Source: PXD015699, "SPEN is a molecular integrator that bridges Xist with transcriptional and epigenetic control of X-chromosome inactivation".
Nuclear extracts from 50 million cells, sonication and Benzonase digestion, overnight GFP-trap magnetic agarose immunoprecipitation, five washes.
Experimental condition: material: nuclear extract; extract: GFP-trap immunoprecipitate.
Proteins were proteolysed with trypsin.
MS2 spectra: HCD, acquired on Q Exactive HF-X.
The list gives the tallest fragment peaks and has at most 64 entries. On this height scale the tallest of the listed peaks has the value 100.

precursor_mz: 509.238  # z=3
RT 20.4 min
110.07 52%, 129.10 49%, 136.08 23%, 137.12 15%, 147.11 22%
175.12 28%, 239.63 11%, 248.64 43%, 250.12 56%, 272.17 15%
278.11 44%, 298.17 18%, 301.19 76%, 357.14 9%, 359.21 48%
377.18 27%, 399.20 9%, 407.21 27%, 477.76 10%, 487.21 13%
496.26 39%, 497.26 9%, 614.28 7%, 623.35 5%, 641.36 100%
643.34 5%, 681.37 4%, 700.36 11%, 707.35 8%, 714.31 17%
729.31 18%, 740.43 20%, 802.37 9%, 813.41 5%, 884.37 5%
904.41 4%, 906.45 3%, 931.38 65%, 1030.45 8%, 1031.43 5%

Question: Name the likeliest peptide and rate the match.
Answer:
1. LNRDDDSDVHSPR (confidence 99%)

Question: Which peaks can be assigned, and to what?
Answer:
mz,ion
110.07,Imm-H
175.12,y1
239.63,y4-H2O(2+)
248.64,y4(2+)
272.17,y2
298.17,y5(2+)
359.21,y3
399.20,y7(2+)
496.26,y4
614.28,b5
729.31,b6
931.38,b8
1030.45,b9

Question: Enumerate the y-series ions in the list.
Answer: y1, y2, y3, y4, y5 and y7.

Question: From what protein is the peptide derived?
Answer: Sorbin and SH3 domain-containing protein 1 (Sorbs1, Q62417), residues 240 to 252.

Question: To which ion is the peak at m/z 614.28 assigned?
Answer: m/z 614.28 is labelled b5, which refers to the first 5 residues (LNRDD), charge 1+.